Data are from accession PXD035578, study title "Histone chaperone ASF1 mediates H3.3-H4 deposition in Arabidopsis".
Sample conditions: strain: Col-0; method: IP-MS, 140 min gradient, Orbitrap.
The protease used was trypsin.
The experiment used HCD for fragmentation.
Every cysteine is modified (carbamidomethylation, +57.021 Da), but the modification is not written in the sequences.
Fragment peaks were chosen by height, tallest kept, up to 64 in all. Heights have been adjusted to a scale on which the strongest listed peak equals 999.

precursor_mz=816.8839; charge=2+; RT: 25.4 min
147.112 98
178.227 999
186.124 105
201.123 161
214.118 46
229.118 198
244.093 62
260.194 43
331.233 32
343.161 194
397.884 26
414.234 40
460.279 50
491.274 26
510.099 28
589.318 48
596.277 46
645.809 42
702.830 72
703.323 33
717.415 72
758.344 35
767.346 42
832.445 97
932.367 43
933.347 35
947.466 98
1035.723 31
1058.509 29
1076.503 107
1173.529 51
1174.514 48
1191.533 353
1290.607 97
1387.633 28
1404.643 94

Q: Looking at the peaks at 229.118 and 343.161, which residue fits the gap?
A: The two peaks differ by 114.043; this matches asparagine (N), residue mass 114.043.

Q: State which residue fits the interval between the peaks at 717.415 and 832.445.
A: With a residue mass of 115.027, aspartate (D) matches the gap of 115.030.

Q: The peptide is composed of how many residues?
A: Peptide length = 14 residues.

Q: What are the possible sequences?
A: VENVDEDDKEEALK
Confidence: 0.99

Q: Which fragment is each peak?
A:
147.112 → y1
186.124 → int(NV-28)
201.123 → a2
214.118 → int(NV)
229.118 → b2
244.093 → int(EN)
260.194 → y2
331.233 → y3
343.161 → b3
460.279 → y4
589.318 → y5
596.277 → y10(2+)
645.809 → y11(2+)
702.830 → y12(2+)
717.415 → y6
758.344 → y13-18(2+)
767.346 → y13(2+)
832.445 → y7
947.466 → y8
1058.509 → y9-18
1076.503 → y9
1173.529 → y10-18
1174.514 → y10-17
1191.533 → y10
1290.607 → y11
1387.633 → y12-17
1404.643 → y12

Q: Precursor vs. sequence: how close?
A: Calculated m/z 816.8836 implies an error of +0.4 ppm.

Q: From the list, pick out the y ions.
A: y1, y2, y3, y4, y5, y6, y7, y8, y9, y10, y11, y12 and y13.

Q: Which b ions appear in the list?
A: b2 and b3.

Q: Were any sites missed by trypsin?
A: Missed cleavages: 1; C-terminal to K9.